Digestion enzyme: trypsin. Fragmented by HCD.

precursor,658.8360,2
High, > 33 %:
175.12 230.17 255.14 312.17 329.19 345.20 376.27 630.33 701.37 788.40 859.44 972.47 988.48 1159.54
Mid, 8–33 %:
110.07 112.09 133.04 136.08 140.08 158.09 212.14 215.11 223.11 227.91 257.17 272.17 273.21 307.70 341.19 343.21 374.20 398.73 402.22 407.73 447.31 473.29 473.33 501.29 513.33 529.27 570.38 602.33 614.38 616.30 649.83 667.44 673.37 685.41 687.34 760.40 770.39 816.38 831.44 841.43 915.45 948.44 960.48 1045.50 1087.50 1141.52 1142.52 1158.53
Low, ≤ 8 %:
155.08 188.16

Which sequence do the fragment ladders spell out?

The precursor has m/z 658.8360 and charge 2+, which gives a neutral mass of 1315.657 Da.

y series, C-terminal end first, starting from the mass of water plus a proton (19.018):
y1 175.12: +156.10 = R
y2 272.17: +97.05 = P
y3 329.19: +57.02 = G
y5 529.27: +200.08 = possibly A + E (order not shown)
y6 616.30: +87.03 = S
y7 687.34: +71.04 = A
y8 816.38: +129.04 = E
y9 915.45: +99.07 = V
y10 972.47: +57.02 = G
From the last y ion to the intact peptide (MH+): 344.19 = D with the terminal +229.16

The b ions, taken from the N-terminus, build up from a proton (1.007):
b1 345.20: +344.19 = D with the terminal +229.16
b2 402.22: +57.02 = G
b3 501.29: +99.07 = V
b4 630.33: +129.04 = E
b5 701.37: +71.04 = A
b6 788.40: +87.03 = S
b7 859.44: +71.04 = A
b8 988.48: +129.04 = E
b9 1045.50: +57.02 = G
Difference between MH+ less water and the last b ion: 253.15 = possibly P + R (order not shown)

Match: (+229.16)-DGVEASAEGPR, calculated mass 1315.657 Da.

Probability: 99%
Assignments:
| m/z | ion |
|---|---|
| 112.09 | imm. R-NH3 |
| 155.08 | internal GP |
| 158.09 | y1-NH3 |
| 175.12 | y1 |
| 230.17 | cleaved tag |
| 255.14 | y2-NH3 |
| 272.17 | y2 |
| 312.17 | y3-NH3 |
| 329.19 | y3 |
| 345.20 | b1 |
| 402.22 | b2 |
| 473.29 | a3 |
| 501.29 | b3 |
| 529.27 | y5 |
| 602.33 | a4 |
| 616.30 | y6 |
| 630.33 | b4 |
| 649.83 | precursor-H2O^2 |
| 673.37 | a5 |
| 687.34 | y7 |
| 701.37 | b5 |
| 760.40 | a6 |
| 770.39 | b6-H2O |
| 788.40 | b6 |
| 816.38 | y8 |
| 831.44 | a7 |
| 841.43 | b7-H2O |
| 859.44 | b7 |
| 915.45 | y9 |
| 960.48 | a8 |
| 972.47 | y10 |
| 988.48 | b8 |
| 1045.50 | b9 |